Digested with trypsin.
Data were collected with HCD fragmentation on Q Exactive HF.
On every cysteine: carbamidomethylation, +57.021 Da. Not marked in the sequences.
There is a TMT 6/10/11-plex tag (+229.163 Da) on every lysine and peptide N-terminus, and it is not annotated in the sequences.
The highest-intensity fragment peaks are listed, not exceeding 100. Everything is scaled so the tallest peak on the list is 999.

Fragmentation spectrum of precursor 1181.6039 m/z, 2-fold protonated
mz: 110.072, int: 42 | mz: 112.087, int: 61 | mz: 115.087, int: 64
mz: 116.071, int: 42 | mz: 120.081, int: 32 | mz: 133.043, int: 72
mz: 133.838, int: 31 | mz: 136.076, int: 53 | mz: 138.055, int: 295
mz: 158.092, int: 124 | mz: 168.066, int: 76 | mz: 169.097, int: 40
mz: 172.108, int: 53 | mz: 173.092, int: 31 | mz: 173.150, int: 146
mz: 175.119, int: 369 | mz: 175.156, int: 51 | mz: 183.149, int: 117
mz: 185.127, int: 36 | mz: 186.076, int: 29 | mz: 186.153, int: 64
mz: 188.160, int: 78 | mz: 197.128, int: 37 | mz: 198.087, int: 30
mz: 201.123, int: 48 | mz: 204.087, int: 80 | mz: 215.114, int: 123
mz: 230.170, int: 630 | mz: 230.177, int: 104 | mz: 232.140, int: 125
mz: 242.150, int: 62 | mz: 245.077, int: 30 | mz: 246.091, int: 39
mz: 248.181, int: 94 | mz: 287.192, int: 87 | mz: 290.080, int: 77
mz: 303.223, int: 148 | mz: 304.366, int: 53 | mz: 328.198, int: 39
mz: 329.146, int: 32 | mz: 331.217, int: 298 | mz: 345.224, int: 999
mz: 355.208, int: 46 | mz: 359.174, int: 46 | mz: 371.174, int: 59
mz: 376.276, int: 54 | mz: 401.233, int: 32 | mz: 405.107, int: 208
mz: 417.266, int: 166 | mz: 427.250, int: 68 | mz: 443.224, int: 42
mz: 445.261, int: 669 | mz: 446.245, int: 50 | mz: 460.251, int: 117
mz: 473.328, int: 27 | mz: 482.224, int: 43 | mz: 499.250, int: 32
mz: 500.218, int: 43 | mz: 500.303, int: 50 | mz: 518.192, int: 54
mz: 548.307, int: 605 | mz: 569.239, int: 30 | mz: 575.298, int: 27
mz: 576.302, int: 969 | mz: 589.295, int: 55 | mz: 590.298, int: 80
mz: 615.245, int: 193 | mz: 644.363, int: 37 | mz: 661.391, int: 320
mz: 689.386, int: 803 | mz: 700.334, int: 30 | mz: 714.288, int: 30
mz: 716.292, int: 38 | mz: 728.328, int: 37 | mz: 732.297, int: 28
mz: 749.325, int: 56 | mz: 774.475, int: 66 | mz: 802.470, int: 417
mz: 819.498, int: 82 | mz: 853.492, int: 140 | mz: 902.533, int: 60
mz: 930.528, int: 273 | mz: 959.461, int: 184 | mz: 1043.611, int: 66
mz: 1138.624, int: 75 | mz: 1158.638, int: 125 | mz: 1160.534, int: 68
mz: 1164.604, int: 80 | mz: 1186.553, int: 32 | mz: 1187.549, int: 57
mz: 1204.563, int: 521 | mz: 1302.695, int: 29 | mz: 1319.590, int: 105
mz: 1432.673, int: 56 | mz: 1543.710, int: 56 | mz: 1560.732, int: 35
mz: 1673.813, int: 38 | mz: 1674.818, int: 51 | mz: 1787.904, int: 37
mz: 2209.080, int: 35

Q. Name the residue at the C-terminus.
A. Arginine (R)

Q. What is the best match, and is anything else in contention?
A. TNMLLQLDGSTPICEDIGR
Reliability: 99%
Other candidates: none

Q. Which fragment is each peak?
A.
ion	m/z
immonium R-NH3	112.09
immonium C(cam)	133.04
y1-NH3	158.09
y1	175.12
y2-NH3	215.11
cleaved tag	230.17
y2	232.14
internal-LQ	242.15
internal-ED	245.08
internal-NM	246.09
internal-CE	290.08
a1	303.22
y3-NH3	328.20
b1	331.22
y3	345.22
internal-NML	359.17
internal-PIC	371.17
internal-CED	405.11
a2	417.27
b2-H2O	427.25
y4-NH3	443.22
b2	445.26
y4	460.25
internal-PICE	500.22
internal-ICED	518.19
a3	548.31
b3	576.30
y5	589.30
internal-PICED	615.25
a4	661.39
b4	689.39
internal-PICEDI	728.33
y6-NH3	732.30
y6	749.33
a5	774.48
b5	802.47
a6	902.53
b6	930.53
y8	959.46
b7	1043.61
b8	1158.64
y11-H2O	1186.55
y11	1204.56
b10	1302.70
y12	1319.59
y13	1432.67
y14-NH3	1543.71
y14	1560.73
y15	1673.81
y15 M+1	1674.82

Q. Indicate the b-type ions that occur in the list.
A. b1, b2, b3, b4, b5, b6, b7, b8 and b10.

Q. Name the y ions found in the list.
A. y1, y2, y3, y4, y5, y6, y8, y11, y12, y13, y14 and y15.

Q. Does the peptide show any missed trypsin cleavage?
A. No.